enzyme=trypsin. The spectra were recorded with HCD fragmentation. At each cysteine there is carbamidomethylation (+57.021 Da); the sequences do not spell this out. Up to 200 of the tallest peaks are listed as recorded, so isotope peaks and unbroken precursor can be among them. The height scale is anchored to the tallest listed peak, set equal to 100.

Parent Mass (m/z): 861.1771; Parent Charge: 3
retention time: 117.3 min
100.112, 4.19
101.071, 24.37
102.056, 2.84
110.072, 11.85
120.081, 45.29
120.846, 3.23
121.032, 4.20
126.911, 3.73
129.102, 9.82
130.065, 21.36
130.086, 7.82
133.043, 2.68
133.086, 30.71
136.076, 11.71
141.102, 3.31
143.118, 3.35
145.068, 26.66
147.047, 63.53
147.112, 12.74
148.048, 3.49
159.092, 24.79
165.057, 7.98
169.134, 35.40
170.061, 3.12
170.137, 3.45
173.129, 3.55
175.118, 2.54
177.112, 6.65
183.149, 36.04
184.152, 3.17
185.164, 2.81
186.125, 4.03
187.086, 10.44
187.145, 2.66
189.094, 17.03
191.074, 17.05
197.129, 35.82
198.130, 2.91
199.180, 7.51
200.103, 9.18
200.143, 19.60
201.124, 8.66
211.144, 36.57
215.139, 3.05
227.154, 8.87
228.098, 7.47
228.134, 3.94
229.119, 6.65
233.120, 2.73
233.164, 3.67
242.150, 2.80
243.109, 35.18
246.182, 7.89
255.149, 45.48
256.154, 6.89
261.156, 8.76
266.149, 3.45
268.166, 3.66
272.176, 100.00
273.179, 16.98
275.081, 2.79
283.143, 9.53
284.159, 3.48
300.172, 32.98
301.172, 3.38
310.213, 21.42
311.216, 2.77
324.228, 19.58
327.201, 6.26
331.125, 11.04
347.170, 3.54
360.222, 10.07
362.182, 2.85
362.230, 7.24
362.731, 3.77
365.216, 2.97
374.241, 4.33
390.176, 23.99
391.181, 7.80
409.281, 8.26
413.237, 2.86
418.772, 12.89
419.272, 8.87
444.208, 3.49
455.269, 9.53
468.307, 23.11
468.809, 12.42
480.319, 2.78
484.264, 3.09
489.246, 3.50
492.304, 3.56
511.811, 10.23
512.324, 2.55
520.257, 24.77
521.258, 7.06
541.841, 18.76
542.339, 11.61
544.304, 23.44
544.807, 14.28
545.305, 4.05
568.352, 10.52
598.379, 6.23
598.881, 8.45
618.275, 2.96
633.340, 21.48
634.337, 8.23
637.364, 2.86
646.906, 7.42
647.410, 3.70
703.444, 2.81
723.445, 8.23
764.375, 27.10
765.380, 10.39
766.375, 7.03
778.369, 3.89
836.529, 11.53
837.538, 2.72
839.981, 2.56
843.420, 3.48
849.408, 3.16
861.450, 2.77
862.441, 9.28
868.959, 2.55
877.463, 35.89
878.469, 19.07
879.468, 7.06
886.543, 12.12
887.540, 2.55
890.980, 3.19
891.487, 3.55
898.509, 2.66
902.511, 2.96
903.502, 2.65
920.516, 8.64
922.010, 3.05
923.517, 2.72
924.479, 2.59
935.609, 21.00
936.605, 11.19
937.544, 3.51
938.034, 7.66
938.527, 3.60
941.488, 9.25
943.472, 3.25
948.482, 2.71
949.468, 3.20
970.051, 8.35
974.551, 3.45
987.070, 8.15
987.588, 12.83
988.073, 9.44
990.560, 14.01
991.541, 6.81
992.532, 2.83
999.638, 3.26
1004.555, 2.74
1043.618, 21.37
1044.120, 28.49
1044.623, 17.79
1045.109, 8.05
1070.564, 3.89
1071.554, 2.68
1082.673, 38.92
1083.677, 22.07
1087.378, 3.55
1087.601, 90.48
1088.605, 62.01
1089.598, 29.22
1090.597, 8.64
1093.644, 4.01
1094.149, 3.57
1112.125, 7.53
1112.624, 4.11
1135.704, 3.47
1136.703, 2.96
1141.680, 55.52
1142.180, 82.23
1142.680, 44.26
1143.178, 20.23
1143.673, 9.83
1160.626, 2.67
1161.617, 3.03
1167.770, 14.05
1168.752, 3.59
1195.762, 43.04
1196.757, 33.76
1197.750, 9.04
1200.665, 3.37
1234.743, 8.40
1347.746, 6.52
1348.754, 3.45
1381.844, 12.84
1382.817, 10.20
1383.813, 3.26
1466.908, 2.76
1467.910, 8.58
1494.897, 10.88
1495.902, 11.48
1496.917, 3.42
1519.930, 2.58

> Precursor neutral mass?
The neutral mass is 2580.509 Da, from (m/z − 1.00728) × 3.

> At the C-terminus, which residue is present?
K (lysine).

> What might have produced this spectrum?
WLPVLVASRIVFIPLLMLCNVK (99%)

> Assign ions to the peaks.
F immonium 120.081, y1-H2O 129.102, y1-NH3 130.086, C(cam) immonium 133.043, y1 147.112, W immonium 159.092, y2 246.182, a2 272.176, a2 isotope 273.179, b2 300.172, b2 isotope 301.172, internal-LPV 310.213, internal-LPV isotope 311.216, internal-IPL 324.228, y3 360.222, internal-PVLV 409.281, internal-PLLM 455.269, internal-PVLVA 480.319, b9++ 511.811, y4 520.257, y4 isotope 521.258, y9++ 544.304, y9++ isotope 544.807, y9++ 2nd isotope 545.305, b10++ 568.352, y5 633.340, y6 764.375, y6 isotope 765.380, y7 877.463, y7 isotope 878.469, y7 2nd isotope 879.468, y16++ 937.544, y17++ 987.070, y8 990.560, y18++ 1043.618, y18++ isotope 1044.120, y18++ 2nd isotope 1044.623, y9-NH3 1070.564, y9 1087.601, y9 isotope 1088.605, b10 1135.704, b10 isotope 1136.703, y20++ 1141.680, y20++ isotope 1142.180, y20++ 2nd isotope 1142.680, y20++ 3rd isotope 1143.178, y10 1200.665, b11 1234.743, y11 1347.746, y11 isotope 1348.754, b12 1381.844, b13 1494.897, b13 isotope 1495.902, b13 2nd isotope 1496.917